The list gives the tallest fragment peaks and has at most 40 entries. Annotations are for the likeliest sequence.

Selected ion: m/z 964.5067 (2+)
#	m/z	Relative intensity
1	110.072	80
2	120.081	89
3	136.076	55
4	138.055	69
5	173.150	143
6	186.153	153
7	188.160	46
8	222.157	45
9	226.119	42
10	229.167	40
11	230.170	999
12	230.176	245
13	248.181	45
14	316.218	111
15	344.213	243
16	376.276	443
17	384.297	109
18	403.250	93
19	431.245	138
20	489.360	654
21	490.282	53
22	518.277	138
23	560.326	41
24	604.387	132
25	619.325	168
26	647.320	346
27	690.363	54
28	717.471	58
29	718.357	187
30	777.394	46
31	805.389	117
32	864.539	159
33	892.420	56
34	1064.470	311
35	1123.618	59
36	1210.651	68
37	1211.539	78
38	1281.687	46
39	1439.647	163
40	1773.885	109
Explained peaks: y1 +K(+229.16) 376.28, y2 +L 489.36, y3 +D 604.39, y4 +L 717.47, y5 +F 864.54, y8 +SGD 1123.62, y9 +S 1210.65, y10 +A 1281.69, b1 +(+229.16)-N 344.21, b2 +S 431.25, b3 +S 518.28, b4 +E 647.32, b5 +A 718.36, b6 +S 805.39, b7 +S 892.42, b9 +GD 1064.47, b10 +F 1211.54, b12 +LD 1439.65, a1 316.22, a2 403.25, a3 490.28, a4 619.33, a5 690.36, a6 777.39, imm(F) 120.08, whole tag 230.17
Proposed sequence: (+229.16)-NSSEASSGDFLDLK(+229.16)
Chance of being right: 0.99
PTMs: a TMT 6/10/11-plex tag on the N-terminus and a TMT 6/10/11-plex tag on K14
Molecular formula: C77[13C]8H136N18[15N]2O30
Calculated mass: 1926.9940 Da
Error: +2.5 ppm
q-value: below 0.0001
Organism: Homo sapiens
Observed mass: 1926.999 Da

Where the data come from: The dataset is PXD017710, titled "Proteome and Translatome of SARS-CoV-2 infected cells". The sample was obtained from Homo sapiens. Digestion protease: trypsin. Acquisition details: instrument Q Exactive HF, fragmentation HCD.